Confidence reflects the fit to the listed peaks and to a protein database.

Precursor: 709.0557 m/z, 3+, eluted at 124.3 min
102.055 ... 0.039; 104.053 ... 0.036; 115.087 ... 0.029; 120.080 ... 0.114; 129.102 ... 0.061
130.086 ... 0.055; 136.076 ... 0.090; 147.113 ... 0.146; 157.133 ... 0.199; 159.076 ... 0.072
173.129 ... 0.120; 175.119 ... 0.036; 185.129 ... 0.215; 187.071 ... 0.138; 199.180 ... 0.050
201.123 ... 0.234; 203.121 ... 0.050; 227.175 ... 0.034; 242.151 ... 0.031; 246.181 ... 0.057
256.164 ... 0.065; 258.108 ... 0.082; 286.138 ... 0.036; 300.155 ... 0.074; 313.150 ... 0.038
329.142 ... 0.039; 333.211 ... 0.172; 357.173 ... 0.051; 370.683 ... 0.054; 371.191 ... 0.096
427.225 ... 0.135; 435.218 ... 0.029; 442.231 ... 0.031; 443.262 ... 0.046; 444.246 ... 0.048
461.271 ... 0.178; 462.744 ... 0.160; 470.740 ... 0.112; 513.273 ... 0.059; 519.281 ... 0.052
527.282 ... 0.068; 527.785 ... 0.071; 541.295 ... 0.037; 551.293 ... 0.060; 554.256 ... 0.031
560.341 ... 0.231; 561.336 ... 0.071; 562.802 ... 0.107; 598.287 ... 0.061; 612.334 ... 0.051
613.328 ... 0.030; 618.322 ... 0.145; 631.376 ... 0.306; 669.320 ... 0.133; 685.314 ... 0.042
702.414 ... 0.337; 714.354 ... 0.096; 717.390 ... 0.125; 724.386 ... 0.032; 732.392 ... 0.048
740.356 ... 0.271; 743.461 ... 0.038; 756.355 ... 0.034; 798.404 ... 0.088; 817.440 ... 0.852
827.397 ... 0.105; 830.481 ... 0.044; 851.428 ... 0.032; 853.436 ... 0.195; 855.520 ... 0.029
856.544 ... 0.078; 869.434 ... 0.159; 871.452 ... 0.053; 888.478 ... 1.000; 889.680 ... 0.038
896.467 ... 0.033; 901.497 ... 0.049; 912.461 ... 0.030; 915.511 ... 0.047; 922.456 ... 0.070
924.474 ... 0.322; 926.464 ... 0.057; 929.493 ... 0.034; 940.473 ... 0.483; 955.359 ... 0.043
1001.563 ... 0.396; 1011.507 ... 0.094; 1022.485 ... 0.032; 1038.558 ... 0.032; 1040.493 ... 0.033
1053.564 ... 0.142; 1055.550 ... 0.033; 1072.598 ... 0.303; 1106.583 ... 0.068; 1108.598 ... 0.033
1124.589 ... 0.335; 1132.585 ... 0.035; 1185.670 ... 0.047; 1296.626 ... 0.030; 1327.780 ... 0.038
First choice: ISPSGADGLAALALADAAVQSVK [almost certain, 99%]
Mods: none
Chemical formula: C92H157N25O32
Intensity explained: 63%
Backbone bonds with an ion: 17 of 22
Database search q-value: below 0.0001
Observed mass: 2124.145 Da
Ion assignments: 129.102: y1-H2O; 130.086: y1-NH3; 147.113: y1; 157.133: internal LA-CO; 159.076: internal AD-CO; 173.129: a2; 185.129: internal LA; 187.071: internal AD; 201.123: b2; 242.151: internal GLA; 246.181: y2; 256.164: internal LAA; 258.108: internal ADA; 286.138: internal DGL; 300.155: internal LAD; 313.150: internal PSGA; 333.211: y3; 371.191: internal ALAD; 442.231: b5; 443.262: y4-H2O; 444.246: y4-NH3; 461.271: y4; 560.341: y5; 631.376: y6; 685.314: b8; 702.414: y7; 798.404: b9; 817.440: y8; 851.428: b10-H2O; 869.434: b10; 871.452: y9-NH3; 888.478: y9; 922.456: b11-H2O; 940.473: b11; 1001.563: y10; 1053.564: b12; 1072.598: y11; 1106.583: b13-H2O; 1124.589: b13

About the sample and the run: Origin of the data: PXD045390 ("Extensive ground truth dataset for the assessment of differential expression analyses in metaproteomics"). Proteins were digested with trypsin. MS2 spectra: HCD, acquired on Orbitrap Exploris 480.